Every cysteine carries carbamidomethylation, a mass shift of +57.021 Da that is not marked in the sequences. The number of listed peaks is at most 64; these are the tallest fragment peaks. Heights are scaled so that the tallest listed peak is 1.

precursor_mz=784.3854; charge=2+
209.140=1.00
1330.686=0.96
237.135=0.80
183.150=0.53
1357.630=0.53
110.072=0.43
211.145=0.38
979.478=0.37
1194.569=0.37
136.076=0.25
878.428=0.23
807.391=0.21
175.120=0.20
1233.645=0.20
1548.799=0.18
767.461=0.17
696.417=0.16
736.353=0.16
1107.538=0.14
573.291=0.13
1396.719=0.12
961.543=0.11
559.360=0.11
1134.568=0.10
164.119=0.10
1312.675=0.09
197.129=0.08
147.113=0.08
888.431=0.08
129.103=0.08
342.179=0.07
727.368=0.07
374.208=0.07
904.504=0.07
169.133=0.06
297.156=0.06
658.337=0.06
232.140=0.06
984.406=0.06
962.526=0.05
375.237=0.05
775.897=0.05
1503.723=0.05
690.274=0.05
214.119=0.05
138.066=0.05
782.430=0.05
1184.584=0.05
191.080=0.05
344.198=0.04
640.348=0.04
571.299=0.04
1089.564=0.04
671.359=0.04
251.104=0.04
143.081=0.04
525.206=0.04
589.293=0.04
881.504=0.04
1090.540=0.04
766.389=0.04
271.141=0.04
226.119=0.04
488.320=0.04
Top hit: PIYSQTAAYGHFGR
Conf.: 0.99
Modified residues: none
Chemical formula: C72H102N20O20
Precursor mass error: -1.1 ppm
Bonds covered: 10 of 13
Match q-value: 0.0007
Taxon: Streptomyces rimosus
Neutral mass: 1566.756 Da
Annotation: [(110.072, "Imm-H"), (136.076, "Imm-Y"), (143.081, "internal-AA"), (175.120, "y1"), (183.150, "a2"), (211.145, "b2"), (232.140, "y2"), (251.104, "internal-YS"), (374.208, "b3"), (573.291, "y5"), (736.353, "y6"), (807.391, "y7"), (878.428, "y8"), (979.478, "y9"), (1107.538, "y10"), (1194.569, "y11"), (1357.630, "y12")]

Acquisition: Sampled organism(s): Streptomyces rimosus subsp. rimosus. The sample: material: cells. Proteins were proteolysed with trypsin. Instrument of acquisition: Q Exactive HF. These are deconvoluted peaks, so an ion of higher charge, the precursor included, can appear at its 1+ m/z.